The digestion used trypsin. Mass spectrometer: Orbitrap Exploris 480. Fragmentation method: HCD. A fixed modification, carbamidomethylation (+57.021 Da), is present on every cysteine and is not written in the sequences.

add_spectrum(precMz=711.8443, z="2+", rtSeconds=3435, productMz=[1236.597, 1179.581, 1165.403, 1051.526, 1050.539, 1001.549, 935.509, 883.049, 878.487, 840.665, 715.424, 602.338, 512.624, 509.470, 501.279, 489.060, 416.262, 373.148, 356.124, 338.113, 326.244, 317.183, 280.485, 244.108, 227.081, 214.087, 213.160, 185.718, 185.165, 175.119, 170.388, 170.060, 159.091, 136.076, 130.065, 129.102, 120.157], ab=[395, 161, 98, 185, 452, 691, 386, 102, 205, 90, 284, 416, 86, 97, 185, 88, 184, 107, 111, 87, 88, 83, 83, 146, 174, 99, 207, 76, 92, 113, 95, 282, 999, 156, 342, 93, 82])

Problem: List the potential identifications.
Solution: WGEDGYIWIQR
Probability: 99%

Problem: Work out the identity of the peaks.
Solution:
ion	m/z
y1	175.119
y3	416.262
y4	602.338
y5	715.424
y6	878.487
y7	935.509
y8	1050.539
y9	1179.581
y10	1236.597
b2	244.108
b3	373.148
immonium Y	136.076
immonium W	159.091

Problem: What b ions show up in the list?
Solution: b2 and b3.